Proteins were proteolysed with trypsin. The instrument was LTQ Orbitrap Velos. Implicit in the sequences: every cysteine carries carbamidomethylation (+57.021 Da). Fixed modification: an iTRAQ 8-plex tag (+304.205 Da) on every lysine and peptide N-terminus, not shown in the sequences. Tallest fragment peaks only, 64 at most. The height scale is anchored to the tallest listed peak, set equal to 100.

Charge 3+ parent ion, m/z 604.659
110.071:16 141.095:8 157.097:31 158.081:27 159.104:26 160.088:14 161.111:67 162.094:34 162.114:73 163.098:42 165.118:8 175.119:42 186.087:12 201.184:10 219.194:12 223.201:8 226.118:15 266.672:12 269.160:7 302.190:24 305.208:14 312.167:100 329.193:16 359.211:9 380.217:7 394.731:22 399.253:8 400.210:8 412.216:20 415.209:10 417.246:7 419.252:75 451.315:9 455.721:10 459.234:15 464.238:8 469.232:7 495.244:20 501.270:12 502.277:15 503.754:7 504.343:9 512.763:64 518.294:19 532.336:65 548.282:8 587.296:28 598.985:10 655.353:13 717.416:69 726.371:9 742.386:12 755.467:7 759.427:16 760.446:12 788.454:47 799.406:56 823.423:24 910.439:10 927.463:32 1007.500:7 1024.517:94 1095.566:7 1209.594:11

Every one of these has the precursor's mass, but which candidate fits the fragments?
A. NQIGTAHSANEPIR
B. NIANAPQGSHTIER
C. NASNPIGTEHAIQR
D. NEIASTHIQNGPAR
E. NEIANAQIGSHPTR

Answer: B

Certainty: confident
Annotated peaks: 110.071 = imm. H, 175.119 = y1, 186.087 = AN internal, 226.118 = PQ internal, 400.210 = y7^2, 417.246 = y3, 419.252 = b1, 455.721 = y8-17^2, 464.238 = y8^2, 501.270 = y4-17, 503.754 = y9-18^2, 504.343 = a2, 512.763 = y9^2, 518.294 = y4, 532.336 = b2, 548.282 = y10^2, 598.985 = prec-17^3, 655.353 = y5, 717.416 = b4, 742.386 = y6, 788.454 = b5, 799.406 = y7, 910.439 = y8-17, 927.463 = y8, 1007.500 = y9-17, 1024.517 = y9, 1095.566 = y10, 1209.594 = y11